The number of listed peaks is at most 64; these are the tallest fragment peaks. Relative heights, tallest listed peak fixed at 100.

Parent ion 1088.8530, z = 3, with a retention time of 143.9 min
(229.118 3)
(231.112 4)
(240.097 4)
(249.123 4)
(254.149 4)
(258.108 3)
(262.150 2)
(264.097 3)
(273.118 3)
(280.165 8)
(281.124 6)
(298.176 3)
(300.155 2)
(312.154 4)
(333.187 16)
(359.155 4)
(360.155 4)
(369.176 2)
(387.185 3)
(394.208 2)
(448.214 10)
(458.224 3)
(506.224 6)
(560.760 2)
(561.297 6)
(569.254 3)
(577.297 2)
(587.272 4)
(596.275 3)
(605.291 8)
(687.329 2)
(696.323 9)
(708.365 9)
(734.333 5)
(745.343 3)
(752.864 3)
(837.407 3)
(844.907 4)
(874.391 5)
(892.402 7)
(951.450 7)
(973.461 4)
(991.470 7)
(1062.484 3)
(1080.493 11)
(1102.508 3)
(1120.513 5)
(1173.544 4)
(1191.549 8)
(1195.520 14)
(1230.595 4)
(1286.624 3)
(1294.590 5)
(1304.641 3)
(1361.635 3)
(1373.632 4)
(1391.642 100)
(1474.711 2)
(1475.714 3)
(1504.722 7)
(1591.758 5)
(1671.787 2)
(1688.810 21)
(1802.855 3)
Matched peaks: 262.15 is y2, 333.19 is y3, 448.21 is y4, 561.30 is y5, 708.37 is y6, 837.41 is y7, 951.45 is y8, 1080.49 is y9, 1195.52 is y10, 1294.59 is y11, 696.32 is y12 2+, 1504.72 is y13, 752.86 is y13 2+, 1591.76 is y14, 1688.81 is y15, 844.91 is y15 2+, 1802.86 is y16, 249.12 is b2, 506.22 is b4, 605.29 is b5, 734.33 is b6, 892.40 is b8, 991.47 is b9, 1120.51 is b10, 1191.55 is b11, 1304.64 is b12, 1062.48 is y9-H2O, 1671.79 is y15-NH3, 231.11 is b2-H2O, 360.16 is b3-H2O, 874.39 is b8-H2O, 973.46 is b9-H2O, 1102.51 is b10-H2O, 1173.54 is b11-H2O, 1286.62 is b12-H2O, 577.30 is a5, 229.12 is VE internal, 240.10 is EQ-H2O internal, 258.11 is EQ internal, 273.12 is SAN internal, 280.17 is PSL-H2O internal, 298.18 is PSL internal, 300.16 is AVE internal, 312.15 is PVD internal, 359.16 is TEQ internal, 387.19 is VESA internal, 458.22 is TEQV internal
Possible sequences:
1) FTEQVESAVEALSANPSLPVDENEFIDASR [99%]
PTMs: none
Elemental formula: C141H218N36O53
Precursor mass error: -3.0 ppm
Bond coverage: 24 of 29
Neutral mass: 3263.537 Da
Residues the ladder does not order: F1-T2, E3-Q4, S7-A8, S13-A14, S29-R30

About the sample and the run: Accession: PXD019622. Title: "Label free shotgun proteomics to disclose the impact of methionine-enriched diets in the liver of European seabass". The sample material stems from Dicentrarchus labrax. Proteolysis: trypsin. Instrument = Q Exactive.